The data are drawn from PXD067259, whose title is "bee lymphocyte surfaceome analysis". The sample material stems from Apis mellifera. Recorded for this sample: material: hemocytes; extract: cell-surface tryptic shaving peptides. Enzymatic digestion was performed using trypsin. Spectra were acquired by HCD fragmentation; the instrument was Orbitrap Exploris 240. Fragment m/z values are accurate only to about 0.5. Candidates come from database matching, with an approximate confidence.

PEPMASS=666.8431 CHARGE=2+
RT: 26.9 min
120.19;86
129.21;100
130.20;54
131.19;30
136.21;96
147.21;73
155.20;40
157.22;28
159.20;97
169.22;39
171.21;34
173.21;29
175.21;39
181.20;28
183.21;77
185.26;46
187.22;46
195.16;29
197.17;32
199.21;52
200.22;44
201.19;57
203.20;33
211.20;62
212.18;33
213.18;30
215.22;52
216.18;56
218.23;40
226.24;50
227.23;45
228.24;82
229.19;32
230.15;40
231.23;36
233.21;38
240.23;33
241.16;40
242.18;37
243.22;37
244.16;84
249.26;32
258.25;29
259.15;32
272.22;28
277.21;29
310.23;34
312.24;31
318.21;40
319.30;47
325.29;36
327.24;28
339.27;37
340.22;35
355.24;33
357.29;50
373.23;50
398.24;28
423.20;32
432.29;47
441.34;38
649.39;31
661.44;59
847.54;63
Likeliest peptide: INEEWTQLTAK (99%)
Modified residues: none
Bond coverage: 8 of 10
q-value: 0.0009
Protein: Spectrin alpha chain isoform X1 (551291, A0A7M7IGA1)
Residues: 1268-1278
Protein's organism: Apis mellifera
Precursor neutral mass: 1331.672 Da
Stretches of unproven order: I1-N2, T6-Q7
Peak identities:
  147.21 y1
  218.23 y2
  319.30 y3
  432.29 y4
  661.44 y6
  847.54 y7
  228.24 b2
  357.29 b3
  129.21 y1-H2O
  211.20 b2-NH3
  339.27 b3-H2O
  159.20 imm W